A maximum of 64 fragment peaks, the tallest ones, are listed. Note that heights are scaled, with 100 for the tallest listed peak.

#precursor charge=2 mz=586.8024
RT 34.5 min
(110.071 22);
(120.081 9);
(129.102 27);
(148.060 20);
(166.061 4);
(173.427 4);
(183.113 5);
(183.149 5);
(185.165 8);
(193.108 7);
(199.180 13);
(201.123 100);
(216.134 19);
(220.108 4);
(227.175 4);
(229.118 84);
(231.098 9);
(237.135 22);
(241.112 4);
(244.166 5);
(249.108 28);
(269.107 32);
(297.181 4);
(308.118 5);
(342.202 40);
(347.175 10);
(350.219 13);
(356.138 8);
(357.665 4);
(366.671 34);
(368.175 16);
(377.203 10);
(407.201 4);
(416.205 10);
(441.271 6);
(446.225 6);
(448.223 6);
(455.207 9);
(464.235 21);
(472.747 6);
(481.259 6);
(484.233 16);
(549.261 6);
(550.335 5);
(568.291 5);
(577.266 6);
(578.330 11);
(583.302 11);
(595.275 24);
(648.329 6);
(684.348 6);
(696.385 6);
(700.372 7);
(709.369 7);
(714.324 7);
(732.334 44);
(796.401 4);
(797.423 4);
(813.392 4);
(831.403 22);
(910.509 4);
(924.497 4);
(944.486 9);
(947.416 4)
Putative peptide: DLIVHMSKTE (confident, 99%)
Mods: none | Molecular formula: C50H85N13O17S | Calculated mass: 1171.5907 Da | Precursor error: -0.4 ppm | Bond coverage: 8 of 9 | Source protein: Glyceraldehyde-3-phosphate dehydrogenase (A3FMH0) | Location: 328-337 | Measured neutral mass: 1171.590 Da | Termini: one end was not made by the enzyme
Assignments:
y(1) 148.060
y(2) 249.108
y(3) 377.203
y(4) 464.235
y(5) 595.275
y(6) 732.334
y(6)++ 366.671
y(7) 831.403
y(7)++ 416.205
y(8) 944.486
y(8)++ 472.747
b(2) 229.118
b(3) 342.202
b(4) 441.271
b(5) 578.330
b(6) 709.369
b(7) 796.401
b(8) 924.497
y(2)-H2O 231.098
y(4)-H2O 446.225
y(5)-H2O 577.266
y(6)-H2O 714.324
y(6)-H2O++ 357.665
y(7)-H2O 813.392
y(7)-H2O++ 407.201
a(2) 201.123
a(5) 550.335
internal LI-CO 199.180
internal SK 216.134
internal LI 227.175
internal VH 237.135
internal HM-CO 241.112
internal HM 269.107
internal MSK 347.175
internal IVH 350.219
internal HMS 356.138
internal VHM 368.175
internal MSKT 448.223
internal VHMS 455.207
internal IVHM 481.259
internal HMSK 484.233
Imm-H 110.071

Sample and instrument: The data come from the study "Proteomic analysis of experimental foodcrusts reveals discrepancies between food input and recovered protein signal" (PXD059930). Enzyme used for proteolysis: trypsin. Note that the data were acquired on Orbitrap Fusion with HCD fragmentation.